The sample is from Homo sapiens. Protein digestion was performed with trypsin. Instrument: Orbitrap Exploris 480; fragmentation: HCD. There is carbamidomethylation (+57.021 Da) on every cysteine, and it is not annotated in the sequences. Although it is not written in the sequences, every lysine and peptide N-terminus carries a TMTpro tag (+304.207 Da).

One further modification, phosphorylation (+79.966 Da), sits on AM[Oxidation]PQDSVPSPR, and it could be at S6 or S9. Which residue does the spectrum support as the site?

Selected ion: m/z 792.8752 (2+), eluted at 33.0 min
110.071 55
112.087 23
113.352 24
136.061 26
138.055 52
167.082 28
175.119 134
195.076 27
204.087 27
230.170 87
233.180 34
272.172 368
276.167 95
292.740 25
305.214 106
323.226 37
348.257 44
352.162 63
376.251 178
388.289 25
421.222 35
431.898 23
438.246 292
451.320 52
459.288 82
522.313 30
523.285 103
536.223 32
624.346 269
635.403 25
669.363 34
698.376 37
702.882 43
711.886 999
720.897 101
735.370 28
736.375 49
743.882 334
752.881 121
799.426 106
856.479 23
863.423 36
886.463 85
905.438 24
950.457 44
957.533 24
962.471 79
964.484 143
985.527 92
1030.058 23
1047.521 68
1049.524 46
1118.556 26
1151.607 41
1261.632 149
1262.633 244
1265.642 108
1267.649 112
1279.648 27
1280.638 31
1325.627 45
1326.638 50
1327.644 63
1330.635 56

It is on S9, making the peptide AM[Oxidation]PQDSVPS[Phospho]PR. The observation of y4 at 536.223, b6 at 950.457 and b7 at 1049.524 is consistent with S9 and inconsistent with S6.

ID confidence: 99%
Peaks accounted for: {"112.087": "imm R-NH3", "175.119": "y1", "272.172": "y2", "305.214": "tag ion", "348.257": "a1", "376.251": "b1", "438.246": "y4-H3PO4", "459.288": "b2-CH4SO", "523.285": "b2", "536.223": "y4", "624.346": "y6-H3PO4", "743.882": "p-H3PO4++", "799.426": "b5-CH4SO", "863.423": "b5", "886.463": "b6-CH4SO", "950.457": "b6", "964.484": "y9-H3PO4", "985.527": "b7-CH4SO", "1049.524": "b7"}